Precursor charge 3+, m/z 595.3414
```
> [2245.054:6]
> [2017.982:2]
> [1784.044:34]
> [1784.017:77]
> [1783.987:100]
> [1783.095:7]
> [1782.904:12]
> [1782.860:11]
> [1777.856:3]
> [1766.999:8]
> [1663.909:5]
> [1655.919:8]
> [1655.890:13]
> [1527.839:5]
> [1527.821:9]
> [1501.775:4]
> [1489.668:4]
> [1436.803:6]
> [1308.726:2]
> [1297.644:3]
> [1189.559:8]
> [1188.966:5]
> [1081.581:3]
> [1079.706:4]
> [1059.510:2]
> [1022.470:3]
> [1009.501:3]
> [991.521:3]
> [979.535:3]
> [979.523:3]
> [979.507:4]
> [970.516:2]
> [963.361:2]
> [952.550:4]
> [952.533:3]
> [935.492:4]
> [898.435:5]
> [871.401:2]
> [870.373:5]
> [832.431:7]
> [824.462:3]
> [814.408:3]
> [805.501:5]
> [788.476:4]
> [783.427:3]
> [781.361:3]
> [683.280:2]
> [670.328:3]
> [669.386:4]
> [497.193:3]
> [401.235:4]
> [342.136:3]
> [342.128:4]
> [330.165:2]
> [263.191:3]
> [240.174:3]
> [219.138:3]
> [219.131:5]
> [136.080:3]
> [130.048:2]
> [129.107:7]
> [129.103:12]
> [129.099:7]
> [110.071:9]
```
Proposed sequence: KKAVIQHFQEKVESL (confidence 90%)
Modifications: none | Molecular formula: C81H134N22O23 | Monoisotopic mass: 1782.9992 Da | Explained intensity: 14% | Bonds covered: 6 of 14 | Protein: Amyloid-beta precursor protein (APP, P05067) | Position in protein: 428-442 | Species: Homo sapiens | Observed mass: 1783.002 Da
Peaks accounted for: 219.131 -> y2+; 832.431 -> y7+; 979.507 -> y8+; 1527.821 -> y13+; 1655.919 -> y14+; 129.103 -> b2++; 805.501 -> b7+; 669.386 -> b11++; 330.165 -> y3-H2O+; 240.174 -> b2-NH3+; 788.476 -> b7-NH3+; 110.071 -> immonium H

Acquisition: Sample organism: Homo sapiens. Recorded for this sample: run type: fraction series; strain: IHW09084; material: HLA-homozygous B lymphoblastoid cells; medium: RPMI with 15% fetal bovine serum and sodium pyruvate; extract: HLA-DQ-bound peptides (SPVL3 antibody affinity eluate); fraction: RP-HPLC fraction 20. No protease step here; the peptides were measured undigested. Recorded on TripleTOF 5600.